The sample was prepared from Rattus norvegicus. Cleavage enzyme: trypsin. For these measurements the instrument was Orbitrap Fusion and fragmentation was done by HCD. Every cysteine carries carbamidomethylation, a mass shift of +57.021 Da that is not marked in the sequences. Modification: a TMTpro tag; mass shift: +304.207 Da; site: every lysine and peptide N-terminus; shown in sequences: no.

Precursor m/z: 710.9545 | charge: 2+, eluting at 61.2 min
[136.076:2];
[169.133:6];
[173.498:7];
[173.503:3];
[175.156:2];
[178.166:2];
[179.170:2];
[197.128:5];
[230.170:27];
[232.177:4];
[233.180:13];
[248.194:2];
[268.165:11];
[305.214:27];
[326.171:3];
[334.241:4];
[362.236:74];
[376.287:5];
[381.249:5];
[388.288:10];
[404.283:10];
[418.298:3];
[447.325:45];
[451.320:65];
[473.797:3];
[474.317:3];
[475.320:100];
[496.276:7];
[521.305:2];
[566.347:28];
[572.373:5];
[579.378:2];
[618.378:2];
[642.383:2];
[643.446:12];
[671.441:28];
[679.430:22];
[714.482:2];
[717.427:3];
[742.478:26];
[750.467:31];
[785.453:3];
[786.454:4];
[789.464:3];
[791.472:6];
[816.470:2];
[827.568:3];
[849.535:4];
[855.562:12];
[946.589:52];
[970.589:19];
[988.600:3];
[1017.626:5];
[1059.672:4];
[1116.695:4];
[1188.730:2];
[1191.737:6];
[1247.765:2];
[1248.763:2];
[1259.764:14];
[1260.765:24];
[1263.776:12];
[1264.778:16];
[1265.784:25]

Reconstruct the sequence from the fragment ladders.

The precursor, m/z 710.9545 with charge state 2+, has neutral mass 1419.894 Da.

For the y series, read from the C-terminus and start from water plus a proton (19.018):
y1 451.320: +432.302 = K(+304.21)
y2 566.347: +115.027 = D
y3 679.430: +113.083 = L/I
y4 750.467: +71.037 = A
y5 849.535: +99.068 = V
y6 946.589: +97.054 = P
y7 1059.672: +113.083 = L/I
From the end of the y ladder to the whole peptide (MH+): 361.23 = G with the terminal +304.21

b series, read from the N-terminus, beginning at a proton (1.007):
b1 362.236: +361.229 = G with the terminal +304.21
b2 475.320: +113.084 = L/I
b3 572.373: +97.053 = P
b4 671.441: +99.068 = V
b5 742.478: +71.037 = A
b6 855.562: +113.084 = L/I
b7 970.589: +115.027 = D
MH+ minus water minus the last b ion: 432.30 = K(+304.21)

Match: GLPVALDK, calculated mass 1419.895 Da. Note that the steps do not separate L from I.

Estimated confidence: near certain, 99%
Annotated peaks:
| m/z | ion |
|---|---|
| 169.133 | int(PV-CO) |
| 197.128 | int(PV) |
| 268.165 | int(PVA) |
| 305.214 | intact tag |
| 334.241 | a_1 |
| 362.236 | b_1 |
| 381.249 | int(LPVA) |
| 447.325 | a_2 |
| 451.320 | y_1 |
| 473.797 | y_6 2+ |
| 475.320 | b_2 |
| 496.276 | int(PVALD) |
| 566.347 | y_2 |
| 572.373 | b_3 |
| 643.446 | a_4 |
| 671.441 | b_4 |
| 679.430 | y_3 |
| 714.482 | a_5 |
| 742.478 | b_5 |
| 750.467 | y_4 |
| 827.568 | a_6 |
| 849.535 | y_5 |
| 855.562 | b_6 |
| 946.589 | y_6 |
| 970.589 | b_7 |
| 1059.672 | y_7 |